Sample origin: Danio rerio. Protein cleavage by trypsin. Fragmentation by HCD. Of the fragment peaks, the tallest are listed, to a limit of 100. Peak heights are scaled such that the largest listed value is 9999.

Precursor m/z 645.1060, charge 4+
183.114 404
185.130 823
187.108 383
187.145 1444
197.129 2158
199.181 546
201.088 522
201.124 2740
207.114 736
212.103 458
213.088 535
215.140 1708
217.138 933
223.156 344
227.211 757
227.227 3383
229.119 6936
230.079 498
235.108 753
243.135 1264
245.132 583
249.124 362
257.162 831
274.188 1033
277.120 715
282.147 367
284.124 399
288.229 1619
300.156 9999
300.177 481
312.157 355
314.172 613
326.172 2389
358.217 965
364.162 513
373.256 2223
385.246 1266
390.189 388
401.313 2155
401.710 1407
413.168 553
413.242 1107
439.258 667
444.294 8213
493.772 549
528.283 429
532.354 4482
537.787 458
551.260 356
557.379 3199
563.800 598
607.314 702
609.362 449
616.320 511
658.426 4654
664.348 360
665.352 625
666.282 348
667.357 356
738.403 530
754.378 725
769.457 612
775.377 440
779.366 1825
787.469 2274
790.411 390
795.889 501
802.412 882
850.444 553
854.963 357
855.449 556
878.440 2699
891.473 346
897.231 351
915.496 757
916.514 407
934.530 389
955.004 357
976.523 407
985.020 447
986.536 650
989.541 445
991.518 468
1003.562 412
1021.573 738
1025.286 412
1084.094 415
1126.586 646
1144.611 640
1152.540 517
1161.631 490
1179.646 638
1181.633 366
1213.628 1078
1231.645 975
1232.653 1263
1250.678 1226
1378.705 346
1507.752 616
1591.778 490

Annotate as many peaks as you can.
y2+ +VR 274.19, y3+ +V 373.26, y4+ +A 444.29, y5+ +L 557.38, y6+ +T 658.43, y7+ +E 787.47, y8+ +F 934.53, y9+ +S 1021.57, y11+ +SA 1179.65, y12+ +A 1250.68, y18++ 985.02, b2+ +VE 229.12, b3+ +A 300.16, b4+ +L 413.24, b6+ +PV 609.36, b7+ +E 738.40, y2-NH3+ 257.16, y7-H2O+ 769.46, y9-H2O+ 1003.56, y11-H2O+ 1161.63, y16-H2O++ 854.96, y16-NH3++ 855.45, b3-H2O+ 282.15, a2+ 201.12, a4+ 385.25, int(AL) 185.13, int(TL-CO) 187.15, int(PV) 197.13, int(EA) 201.09, int(SF-CO) 207.11, int(TL) 215.14, int(SF) 235.11, int(EL) 243.14, int(FE-CO) 249.12, int(FE) 277.12, int(EAL) 314.17, int(PVE) 326.17, int(PEH) 364.16, int(LPVE) 439.26, int(PVELPE) 665.35

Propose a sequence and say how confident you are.
VEALPVELPEHIASASFETLAVVR
Estimated probability: 99%